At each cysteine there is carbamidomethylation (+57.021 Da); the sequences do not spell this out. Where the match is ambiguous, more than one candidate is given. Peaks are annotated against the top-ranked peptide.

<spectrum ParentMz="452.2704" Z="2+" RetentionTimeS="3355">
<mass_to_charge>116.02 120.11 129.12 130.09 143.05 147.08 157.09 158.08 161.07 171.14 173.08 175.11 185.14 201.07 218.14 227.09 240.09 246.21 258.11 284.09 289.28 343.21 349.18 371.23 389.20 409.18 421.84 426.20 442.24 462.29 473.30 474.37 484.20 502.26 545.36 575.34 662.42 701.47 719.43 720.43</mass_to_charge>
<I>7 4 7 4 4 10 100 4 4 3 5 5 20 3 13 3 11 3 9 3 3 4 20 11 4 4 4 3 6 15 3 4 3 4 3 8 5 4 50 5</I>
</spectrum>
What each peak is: y1 147.08; y2 218.14; y3 349.18; y4 462.29; y5 575.34; y6 662.42; y7 719.43; b2 185.14; b5 442.24; y1-H2O 129.12; y2-NH3 201.07; y7-H2O 701.47; a2 157.09; y7 M+1 720.43
Candidate: ALGSIIMAK
Estimated confidence: 0.99
Theoretical neutral mass: 902.5259 Da; Precursor mass error: +0.4 ppm; Matched intensity: 69%; Source protein: Methylenetetrahydrofolate--tRNA-(uracil-5-)-methyltransferase TrmFO (trmFO, A0ABU5LR78)

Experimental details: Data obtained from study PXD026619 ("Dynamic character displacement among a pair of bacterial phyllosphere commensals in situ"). Species in the dataset: Rhizobium sp. Leaf68 and Sphingomonas sp. Leaf257. Two leaf commensal bacteria, Sphingomonas Leaf257 and Rhizobium Leaf68, were recovered from Arabidopsis phyllosphere after mono- or co-colonization and their proteomes compared. Growth on agar served as a reference to in planta conditions. The aim was to test whether co-occurrence shifts proteome allocation. Enzyme: trypsin. Instrument: Orbitrap Fusion, HCD. Fragment m/z values are accurate only to about 0.5.